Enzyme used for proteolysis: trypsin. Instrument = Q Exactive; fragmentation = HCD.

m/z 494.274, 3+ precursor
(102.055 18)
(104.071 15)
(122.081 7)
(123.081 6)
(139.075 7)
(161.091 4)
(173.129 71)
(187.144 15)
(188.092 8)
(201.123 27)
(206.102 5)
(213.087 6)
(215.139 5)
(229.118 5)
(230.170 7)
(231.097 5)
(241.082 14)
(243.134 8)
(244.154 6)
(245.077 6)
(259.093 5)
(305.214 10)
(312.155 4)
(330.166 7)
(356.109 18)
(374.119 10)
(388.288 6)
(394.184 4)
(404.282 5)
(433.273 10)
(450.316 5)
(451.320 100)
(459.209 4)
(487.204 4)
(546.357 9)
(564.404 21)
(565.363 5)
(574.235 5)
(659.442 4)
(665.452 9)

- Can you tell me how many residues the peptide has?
  Number of residues: 10.

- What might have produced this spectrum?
  SLEEDLETLK(tmtpro) (99%)

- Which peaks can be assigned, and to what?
  451.320 is y1+, 564.404 is y2+, 665.452 is y3+, 201.123 is b2+, 330.166 is b3+, 459.209 is b4+, 574.235 is b5+, 312.155 is b3-H2O+, 173.129 is a2+, 187.144 is internal TL-CO, 213.087 is internal ET-H2O, 215.139 is internal TL, 229.118 is internal DL, 231.097 is internal ET, 241.082 is internal EE-H2O, 243.134 is internal LE, 245.077 is internal ED, 259.093 is internal EE, 356.109 is internal EED-H2O, 374.119 is internal EED, 487.204 is internal LEED, 102.055 is immonium E, 305.214 is intact tag